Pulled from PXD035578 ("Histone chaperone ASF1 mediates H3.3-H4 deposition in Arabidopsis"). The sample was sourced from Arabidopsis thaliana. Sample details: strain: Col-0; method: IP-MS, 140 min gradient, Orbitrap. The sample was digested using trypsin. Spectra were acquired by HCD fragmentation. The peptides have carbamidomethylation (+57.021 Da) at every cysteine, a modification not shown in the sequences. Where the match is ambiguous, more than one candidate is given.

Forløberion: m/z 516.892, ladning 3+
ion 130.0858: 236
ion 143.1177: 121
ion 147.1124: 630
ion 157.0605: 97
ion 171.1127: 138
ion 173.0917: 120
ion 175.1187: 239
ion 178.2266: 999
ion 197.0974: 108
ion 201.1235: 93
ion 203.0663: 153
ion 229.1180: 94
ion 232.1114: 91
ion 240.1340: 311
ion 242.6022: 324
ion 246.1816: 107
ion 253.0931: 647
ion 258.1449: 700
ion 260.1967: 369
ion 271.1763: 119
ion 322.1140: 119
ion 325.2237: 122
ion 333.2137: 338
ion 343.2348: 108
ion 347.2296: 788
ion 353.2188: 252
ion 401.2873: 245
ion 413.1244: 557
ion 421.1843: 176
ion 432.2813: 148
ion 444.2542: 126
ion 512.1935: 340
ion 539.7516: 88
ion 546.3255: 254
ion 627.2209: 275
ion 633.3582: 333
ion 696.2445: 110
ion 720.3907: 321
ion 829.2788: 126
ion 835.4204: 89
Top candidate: DHCVDSDSSNVSVK (confident)
Monoisotopic mass: 1547.6522 Da | Intensity explained: 44% | Order not fixed by the main ion series: D1-H2
Peak annotations: 147.11 [y1+], 246.18 [y2+], 333.21 [y3+], 432.28 [y4+], 546.33 [y5+], 633.36 [y6+], 720.39 [y7+], 835.42 [y8+], 253.09 [b2+], 413.12 [b3+], 512.19 [b4+], 627.22 [b5+], 829.28 [b7+], 130.09 [y1-NH3+], 696.24 [b6-H2O+], 203.07 [internal DS]